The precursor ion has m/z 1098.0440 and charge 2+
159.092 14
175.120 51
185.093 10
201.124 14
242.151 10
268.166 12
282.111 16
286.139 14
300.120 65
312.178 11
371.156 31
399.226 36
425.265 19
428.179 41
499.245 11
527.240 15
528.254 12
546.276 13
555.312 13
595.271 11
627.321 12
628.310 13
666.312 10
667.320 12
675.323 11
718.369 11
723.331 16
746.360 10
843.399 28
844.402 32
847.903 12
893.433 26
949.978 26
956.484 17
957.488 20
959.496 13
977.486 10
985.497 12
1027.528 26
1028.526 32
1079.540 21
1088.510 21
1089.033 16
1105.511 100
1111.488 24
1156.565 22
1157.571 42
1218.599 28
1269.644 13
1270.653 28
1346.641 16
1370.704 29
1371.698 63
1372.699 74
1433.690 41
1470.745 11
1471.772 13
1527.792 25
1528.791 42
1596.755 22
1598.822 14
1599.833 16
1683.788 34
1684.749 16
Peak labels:
y1	175.120
int GLD	286.139
b4	399.226
y4	546.276
y5	675.323
y6	746.360
y7	893.433
b9-H2O	959.496
b9	977.486
parent-H2O^2+	1089.033
y9	1105.511
y10	1218.599
y11	1346.641
y12	1433.690
y13	1596.755
y14	1683.788
Candidate peptides:
- IGLDISYSQLPDFAEHSFR (confident)
Modified residues: none
Formula: C100H147N25O31
Mass error: +1.8 ppm
Matched intensity: 30%
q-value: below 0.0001
Precursor neutral mass: 2194.073 Da
Stretches of unproven order: I1-D4, P11-D12, H16-F18

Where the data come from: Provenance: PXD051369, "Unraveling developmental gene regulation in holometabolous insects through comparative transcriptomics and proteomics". The sample was sourced from Bombyx mori. Sample conditions: material: whole animal; time: pupa, day 3 post-pupation; stage: pupa. Proteins were digested with trypsin. Spectra were acquired by HCD fragmentation; the instrument was Orbitrap Exploris 480.